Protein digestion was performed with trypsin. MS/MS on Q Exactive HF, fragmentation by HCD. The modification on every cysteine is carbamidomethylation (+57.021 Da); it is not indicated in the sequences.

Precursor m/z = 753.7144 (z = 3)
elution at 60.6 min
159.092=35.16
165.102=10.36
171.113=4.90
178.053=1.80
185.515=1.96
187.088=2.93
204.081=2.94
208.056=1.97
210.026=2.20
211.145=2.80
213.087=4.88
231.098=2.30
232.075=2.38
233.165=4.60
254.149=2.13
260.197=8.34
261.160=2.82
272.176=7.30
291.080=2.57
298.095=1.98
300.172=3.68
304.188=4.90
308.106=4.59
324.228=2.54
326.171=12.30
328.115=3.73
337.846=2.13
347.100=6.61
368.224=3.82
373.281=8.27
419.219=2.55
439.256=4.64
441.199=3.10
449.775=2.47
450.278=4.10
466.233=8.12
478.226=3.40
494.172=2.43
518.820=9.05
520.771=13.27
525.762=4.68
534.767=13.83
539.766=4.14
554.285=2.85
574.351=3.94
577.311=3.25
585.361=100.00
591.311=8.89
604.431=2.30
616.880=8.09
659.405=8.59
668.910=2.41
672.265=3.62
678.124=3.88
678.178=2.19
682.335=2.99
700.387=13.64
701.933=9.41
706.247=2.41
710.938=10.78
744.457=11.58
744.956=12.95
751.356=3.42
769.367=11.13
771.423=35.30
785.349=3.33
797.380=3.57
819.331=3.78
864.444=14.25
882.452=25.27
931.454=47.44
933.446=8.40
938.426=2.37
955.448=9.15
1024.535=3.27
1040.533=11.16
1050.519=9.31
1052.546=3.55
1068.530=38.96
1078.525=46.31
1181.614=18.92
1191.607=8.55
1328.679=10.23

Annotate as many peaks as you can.
585.361 -> y5 | 931.454 -> y8 | 1078.525 -> y9 | 1068.530 -> b9 | 771.423 -> y7 | 159.092 -> W immonium | 882.452 -> b8 | 1181.614 -> b10 | 864.444 -> b8-H2O | 534.767 -> b9++ | 700.387 -> y6 | 326.171 -> int(PDL) | 1040.533 -> a9 | 769.367 -> b7 | 1328.679 -> b11 | 1050.519 -> b9-H2O | 591.311 -> b10++ | 1191.607 -> y10 | 260.197 -> y2 | 373.281 -> y3 | 466.233 -> y8++ | 272.176 -> int(LW-CO) | 347.100 -> int(CAD) | 171.113 -> b2 | 213.087 -> int(DP) | 525.762 -> b9-H2O++ | 439.256 -> int(PDLL) | 233.165 -> int(LF-CO) | 308.106 -> int(FC) | 539.766 -> y9++ | 328.115 -> int(DPD) | 300.172 -> int(LW) | 751.356 -> b7-H2O | 441.199 -> int(DPDL) | 682.335 -> b6 | 204.081 -> int(CA-CO) | 261.160 -> int(LF) | 494.172 -> int(FCAD) | 232.075 -> int(CA) | 254.149 -> b3-H2O | 298.095 -> int(CH)

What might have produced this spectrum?
1) LGTICHSLWLFCADPDLLK 0.99

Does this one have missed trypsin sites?
None.

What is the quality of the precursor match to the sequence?
m/z calculated: 753.7149. Resulting error: -0.6 ppm.

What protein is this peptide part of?
Slr1854 protein (slr1854, P73605), residues 121 to 139.